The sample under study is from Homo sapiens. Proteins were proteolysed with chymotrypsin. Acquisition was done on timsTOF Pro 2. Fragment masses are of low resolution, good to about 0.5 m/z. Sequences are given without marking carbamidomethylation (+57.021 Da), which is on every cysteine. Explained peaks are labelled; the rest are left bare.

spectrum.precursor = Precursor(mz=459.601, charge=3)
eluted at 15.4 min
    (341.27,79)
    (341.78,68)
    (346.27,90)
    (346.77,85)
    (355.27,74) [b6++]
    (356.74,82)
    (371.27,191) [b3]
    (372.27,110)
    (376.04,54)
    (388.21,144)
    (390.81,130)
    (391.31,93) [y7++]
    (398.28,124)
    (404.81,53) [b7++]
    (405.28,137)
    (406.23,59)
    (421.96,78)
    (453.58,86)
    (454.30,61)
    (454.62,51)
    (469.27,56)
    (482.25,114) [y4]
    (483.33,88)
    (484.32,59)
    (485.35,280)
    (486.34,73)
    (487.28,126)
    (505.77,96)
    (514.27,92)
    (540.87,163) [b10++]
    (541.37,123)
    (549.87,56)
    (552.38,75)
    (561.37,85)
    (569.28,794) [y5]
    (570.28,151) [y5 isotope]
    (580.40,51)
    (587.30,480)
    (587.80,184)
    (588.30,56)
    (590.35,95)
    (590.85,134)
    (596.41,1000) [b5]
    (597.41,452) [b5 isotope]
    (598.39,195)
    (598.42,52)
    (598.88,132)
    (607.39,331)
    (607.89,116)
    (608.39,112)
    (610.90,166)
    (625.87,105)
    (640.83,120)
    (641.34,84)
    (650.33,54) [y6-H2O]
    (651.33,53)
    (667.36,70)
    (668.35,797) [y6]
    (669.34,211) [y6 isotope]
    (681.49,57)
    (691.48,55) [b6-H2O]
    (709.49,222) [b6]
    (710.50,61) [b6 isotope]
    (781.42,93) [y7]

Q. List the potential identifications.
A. LRTPKIVSGKDY
Assignment confidence: secure

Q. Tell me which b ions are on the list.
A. b3, b5, b6, b7 and b10.

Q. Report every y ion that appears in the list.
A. y4, y5, y6 and y7.

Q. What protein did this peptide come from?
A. L-lactate dehydrogenase A chain (LDHA, P00338), residues 72 to 83.

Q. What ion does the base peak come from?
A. m/z 596.41 represents b5, namely the first 5 residues (LRTPK), charge 1+.